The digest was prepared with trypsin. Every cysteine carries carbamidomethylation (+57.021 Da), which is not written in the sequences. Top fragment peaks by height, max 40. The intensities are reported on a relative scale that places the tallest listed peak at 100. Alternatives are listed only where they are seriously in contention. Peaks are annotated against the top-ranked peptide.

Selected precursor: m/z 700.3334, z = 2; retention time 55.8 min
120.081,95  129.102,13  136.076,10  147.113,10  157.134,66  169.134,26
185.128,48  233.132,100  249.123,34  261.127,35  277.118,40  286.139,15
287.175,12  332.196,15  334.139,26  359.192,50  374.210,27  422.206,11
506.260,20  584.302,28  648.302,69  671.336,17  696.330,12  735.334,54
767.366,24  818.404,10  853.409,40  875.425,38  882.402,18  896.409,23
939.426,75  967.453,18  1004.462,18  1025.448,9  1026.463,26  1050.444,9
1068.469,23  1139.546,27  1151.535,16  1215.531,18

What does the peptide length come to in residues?
Number of residues: 12.

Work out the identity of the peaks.
147.11 y1
422.21 y3
648.30 y5
735.33 y6
882.40 y7
939.43 y8
1068.47 y9
1215.53 y10
185.13 b2
332.20 b3
129.10 y1-18
584.30 y5-64
671.34 y6-64
818.40 y7-64
875.43 y8-64
1004.46 y9-64
1151.54 y10-64
157.13 a2
249.12 int FE-28
277.12 int FE
334.14 int FEG
120.08 immonium F

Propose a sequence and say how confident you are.
AIFEGFSPEM(+15.99)QK (confidence 99%)
Probably co-isolated: M(+15.99)ILGDPSYFPDK, charge 2, m/z 699.83; its peaks: b2 261.13, y3 359.19, b3 374.21, y4 506.26, y7 853.41